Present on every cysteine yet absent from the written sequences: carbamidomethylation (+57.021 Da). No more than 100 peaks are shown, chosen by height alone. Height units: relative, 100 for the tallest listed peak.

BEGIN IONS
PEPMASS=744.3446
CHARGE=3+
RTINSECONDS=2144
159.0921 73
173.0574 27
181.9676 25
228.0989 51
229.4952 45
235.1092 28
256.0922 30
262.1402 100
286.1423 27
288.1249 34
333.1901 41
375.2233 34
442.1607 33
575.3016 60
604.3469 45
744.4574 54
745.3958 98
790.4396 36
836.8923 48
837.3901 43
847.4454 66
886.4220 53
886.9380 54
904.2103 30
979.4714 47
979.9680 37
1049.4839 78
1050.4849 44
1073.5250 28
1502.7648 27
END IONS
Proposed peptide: DGTGEVSFFNKDDMLEAIDK [90%]
Error: +0.9 ppm | Matched intensity: 49% | Cleavages seen: 8 of 19 | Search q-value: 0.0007 | Measured neutral mass: 2230.012 Da | Order taken from the database: D1-G2, G4-E5, S7-K11, D12-L15, E16-A17, D19-K20
Fragment annotation: 262.1402: y2, 375.2233: y3, 575.3016: y5, 1049.4839: y9, 836.8923: y14²⁺, 886.4220: y15²⁺, 979.4714: y17²⁺, 173.0574: b2, 256.0922: b3-H2O, 442.1607: b5-H2O, 235.1092: internal SF, 286.1423: internal GEV, 837.3901: y14²⁺+i, 979.9680: y17²⁺+i, 1050.4849: y9+i

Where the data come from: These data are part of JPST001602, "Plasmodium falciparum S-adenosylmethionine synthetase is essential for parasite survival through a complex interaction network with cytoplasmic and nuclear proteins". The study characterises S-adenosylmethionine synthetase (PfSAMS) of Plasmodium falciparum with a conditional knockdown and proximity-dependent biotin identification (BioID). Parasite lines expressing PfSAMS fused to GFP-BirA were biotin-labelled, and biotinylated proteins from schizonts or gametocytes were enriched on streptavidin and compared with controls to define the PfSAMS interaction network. Sample conditions: organism: Plasmodium falciparum; strain: NF54; extract: streptavidin pull-down of biotinylated proteins; method: nanoLC-MS/MS Orbitrap Exploris 480 DDA positive mode. Enzyme used for proteolysis: trypsin. Fragmentation method: HCD.